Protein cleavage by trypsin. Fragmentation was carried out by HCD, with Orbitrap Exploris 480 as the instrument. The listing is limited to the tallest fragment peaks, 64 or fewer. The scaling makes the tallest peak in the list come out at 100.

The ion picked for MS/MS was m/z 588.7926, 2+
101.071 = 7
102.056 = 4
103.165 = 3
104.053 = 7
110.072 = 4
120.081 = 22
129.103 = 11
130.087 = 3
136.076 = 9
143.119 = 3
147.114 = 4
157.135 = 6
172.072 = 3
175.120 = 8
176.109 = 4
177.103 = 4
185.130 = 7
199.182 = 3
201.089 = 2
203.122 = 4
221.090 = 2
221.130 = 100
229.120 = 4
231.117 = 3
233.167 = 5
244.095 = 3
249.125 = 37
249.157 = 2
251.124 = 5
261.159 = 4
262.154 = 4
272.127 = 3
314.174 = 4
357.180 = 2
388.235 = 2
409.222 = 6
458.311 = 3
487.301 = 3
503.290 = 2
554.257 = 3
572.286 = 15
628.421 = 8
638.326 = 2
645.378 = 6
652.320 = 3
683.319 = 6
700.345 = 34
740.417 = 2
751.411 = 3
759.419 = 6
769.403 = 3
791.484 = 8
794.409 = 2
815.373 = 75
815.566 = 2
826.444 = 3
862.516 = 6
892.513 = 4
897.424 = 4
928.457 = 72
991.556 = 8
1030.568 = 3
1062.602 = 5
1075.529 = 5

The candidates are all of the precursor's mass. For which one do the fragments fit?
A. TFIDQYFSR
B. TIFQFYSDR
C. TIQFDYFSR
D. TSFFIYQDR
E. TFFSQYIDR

A, that is, TFIDQYFSR. Matched b and y fragment ions: 9 for A, 3 for B, 5 for C, 2 for D and 4 for E.

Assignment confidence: very high, 99%
Annotation: 101.071 = Imm-Q; 120.081 = Imm-F; 136.076 = Imm-Y; 175.120 = y1; 221.130 = a2; 229.120 = internal-ID; 231.117 = b2-H2O; 233.167 = internal-FI-CO; 244.095 = internal-DQ; 249.125 = b2; 261.159 = internal-FI; 262.154 = y2; 357.180 = internal-IDQ; 409.222 = y3; 572.286 = y4; 683.319 = y5-NH3; 700.345 = y5; 815.373 = y6; 897.424 = b7-H2O; 928.457 = y7; 1075.529 = y8
Likely co-fragmented peptide: IAEAYGILGIR (2+, m/z 588.35): 185.130 = b2; 314.174 = b3; 458.311 = y4; 628.421 = y6; 791.484 = y7; 862.516 = y8; 1062.602 = y10